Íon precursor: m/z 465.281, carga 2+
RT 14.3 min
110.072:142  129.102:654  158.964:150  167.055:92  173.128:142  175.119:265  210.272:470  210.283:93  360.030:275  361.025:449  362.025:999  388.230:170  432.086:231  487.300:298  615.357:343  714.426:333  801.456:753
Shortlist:
  KSVQVVNR - 99%
Modifications: none | Molecular formula: C39H72N14O12 | Share of listed intensity explained: 37% | Cleavages seen: 6 of 7 | Measured neutral mass: 928.547 Da
Interpreted peaks:
| m/z | ion |
|---|---|
| 175.119 | y1 |
| 388.230 | y3 |
| 487.300 | y4 |
| 615.357 | y5 |
| 714.426 | y6 |
| 801.456 | y7 |

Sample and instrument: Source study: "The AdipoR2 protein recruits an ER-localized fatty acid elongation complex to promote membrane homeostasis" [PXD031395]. Species listed for the study: Caenorhabditis elegans and Homo sapiens. Sample details: material: whole worms; genotype: HA::PAQR-2 (endogenous tag); extract: anti-HA immunoprecipitate; method: Q Exactive HF, HCD. Peptides were generated by digestion with trypsin. Fragmentation: HCD.